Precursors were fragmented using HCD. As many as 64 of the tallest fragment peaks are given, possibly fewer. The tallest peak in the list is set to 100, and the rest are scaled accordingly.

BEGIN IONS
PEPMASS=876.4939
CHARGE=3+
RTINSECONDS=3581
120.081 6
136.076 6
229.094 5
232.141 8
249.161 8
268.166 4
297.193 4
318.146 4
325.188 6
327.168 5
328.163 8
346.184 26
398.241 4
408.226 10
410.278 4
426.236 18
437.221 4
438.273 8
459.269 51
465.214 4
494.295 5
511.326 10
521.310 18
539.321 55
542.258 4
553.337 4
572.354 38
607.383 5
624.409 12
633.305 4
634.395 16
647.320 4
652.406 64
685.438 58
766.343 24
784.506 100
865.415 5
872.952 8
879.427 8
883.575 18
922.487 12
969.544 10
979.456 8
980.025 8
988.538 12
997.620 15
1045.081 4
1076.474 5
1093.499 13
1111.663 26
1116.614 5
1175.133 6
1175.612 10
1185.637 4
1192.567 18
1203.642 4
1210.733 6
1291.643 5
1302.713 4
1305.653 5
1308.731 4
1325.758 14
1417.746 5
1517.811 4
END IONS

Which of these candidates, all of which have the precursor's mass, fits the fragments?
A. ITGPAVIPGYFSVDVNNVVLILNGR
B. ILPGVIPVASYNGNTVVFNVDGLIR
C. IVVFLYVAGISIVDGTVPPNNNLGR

Option A.

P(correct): 99%
Identified fragments: 232.141 = y2, 346.184 = y3, 459.269 = y4, 572.354 = y5, 685.438 = y6, 784.506 = y7, 883.575 = y8, 997.620 = y9, 1111.663 = y10, 1210.733 = y11, 1325.758 = y12, 988.538 = y18++, 1045.081 = y19++, 539.321 = b6, 652.406 = b7, 969.544 = b10, 1116.614 = b11, 1203.642 = b12, 1302.713 = b13, 1417.746 = b14, 1308.731 = y12-NH3, 980.025 = y18-NH3++, 521.310 = b6-H2O, 634.395 = b7-H2O, 1185.637 = b12-H2O, 511.326 = a6, 624.409 = a7, 229.094 = int(NN), 268.166 = int(PAV), 318.146 = int(PGY), 325.188 = int(GPAV), 327.168 = int(TGPA), 328.163 = int(VNN), 398.241 = int(ILNG), 465.214 = int(PGYF), 120.081 = immonium F, 136.076 = immonium Y